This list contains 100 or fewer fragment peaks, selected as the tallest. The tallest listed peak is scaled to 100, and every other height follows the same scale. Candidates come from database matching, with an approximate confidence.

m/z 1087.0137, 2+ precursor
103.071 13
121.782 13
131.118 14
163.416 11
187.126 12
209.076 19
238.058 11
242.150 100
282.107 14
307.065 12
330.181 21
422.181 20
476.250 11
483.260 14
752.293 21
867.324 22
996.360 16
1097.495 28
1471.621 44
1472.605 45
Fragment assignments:
242.150  b2
422.181  y3
476.250  internal QLSF
752.293  y6
867.324  y7
996.360  y8
1471.621  y12
Possible sequences:
* LQLSFISFQLEDSQDC[Carbamidomethyl]SR [highly likely]
Modifications: carbamidomethylation on C16; Precursor mass error: -1.3 ppm; Explained intensity: 51%; Cleavages seen: 6 of 17; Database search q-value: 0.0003; From protein: Cubilin (CUBN, O60494); Position in protein: 1776-1793; Observed mass: 2172.013 Da

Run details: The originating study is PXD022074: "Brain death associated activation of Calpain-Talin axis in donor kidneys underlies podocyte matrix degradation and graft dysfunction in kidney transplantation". Species: Homo sapiens. Recorded for this sample: run type: fraction series; material: kidney cortex biopsy, pooled; fraction: gel slice 03. Proteins were proteolysed with trypsin. Instrument = Q Exactive HF.